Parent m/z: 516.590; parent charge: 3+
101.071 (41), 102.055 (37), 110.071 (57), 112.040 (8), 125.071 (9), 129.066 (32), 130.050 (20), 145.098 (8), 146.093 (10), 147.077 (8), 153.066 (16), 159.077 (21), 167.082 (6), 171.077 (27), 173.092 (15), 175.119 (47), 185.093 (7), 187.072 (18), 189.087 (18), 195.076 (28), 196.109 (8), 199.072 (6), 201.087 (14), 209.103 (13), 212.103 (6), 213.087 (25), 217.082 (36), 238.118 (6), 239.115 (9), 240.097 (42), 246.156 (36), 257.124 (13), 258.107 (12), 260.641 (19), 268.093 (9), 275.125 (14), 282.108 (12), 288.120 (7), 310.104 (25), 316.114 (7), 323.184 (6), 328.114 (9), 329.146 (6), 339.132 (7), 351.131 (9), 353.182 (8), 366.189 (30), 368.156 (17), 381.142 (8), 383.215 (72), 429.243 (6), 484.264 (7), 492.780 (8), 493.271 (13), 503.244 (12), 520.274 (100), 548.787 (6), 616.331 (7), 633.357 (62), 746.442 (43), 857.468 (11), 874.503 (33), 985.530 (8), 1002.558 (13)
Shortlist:
  (+42.01)-STDAEQQLLHHAR (confidence 0.99)
Elemental formula: C64H102N22O23 | Share of listed intensity explained: 75% | Bond coverage: 9 of 12 | Order taken from the database: T2-E5
Interpreted peaks:
101.071 41 imm Q
102.055 37 a(1)
110.071 57 imm H
112.040 8 ?
125.071 9 ?
129.066 32 ?
130.050 20 b(1)
145.098 8 ?
146.093 10 ?
147.077 8 ?
153.066 16 ?
159.077 21 int(DA-CO)
167.082 6 ?
171.077 27 ?
173.092 15 int(AE-CO)
175.119 47 y(1)
185.093 7 ?
187.072 18 int(DA)
189.087 18 int(TD-CO)
195.076 28 ?
196.109 8 ?
199.072 6 int(TD-H2O)
201.087 14 int(AE)
209.103 13 int(HA)
212.103 6 ?
213.087 25 b(2)-H2O
217.082 36 int(TD)
238.118 6 ?
239.115 9 ?
240.097 42 int(EQ-H2O)
246.156 36 y(2)
257.124 13 int(QQ)
258.107 12 int(EQ)
260.641 19 y(4)²⁺
268.093 9 ?
275.125 14 int(HH)
282.108 12 ?
288.120 7 int(TDA)
310.104 25 ?
316.114 7 int(DAE)
323.184 6 ?
328.114 9 b(3)-H2O
329.146 6 int(AEQ)
339.132 7 ?
351.131 9 ?
353.182 8 ?
366.189 30 y(3)-NH3
368.156 17 ?
381.142 8 ?
383.215 72 y(3)
429.243 6 y(7)-NH3²⁺
484.264 7 ?
492.780 8 ?
493.271 13 y(8)-NH3²⁺
503.244 12 y(4)-NH3
520.274 100 y(4)
548.787 6 ?
616.331 7 y(5)-NH3
633.357 62 y(5)
746.442 43 y(6)
857.468 11 y(7)-NH3
874.503 33 y(7)
985.530 8 y(8)-NH3
1002.558 13 y(8)

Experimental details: Organism of origin: Capra hircus. Digestion enzyme: trypsin. Spectra were acquired on Q Exactive HF.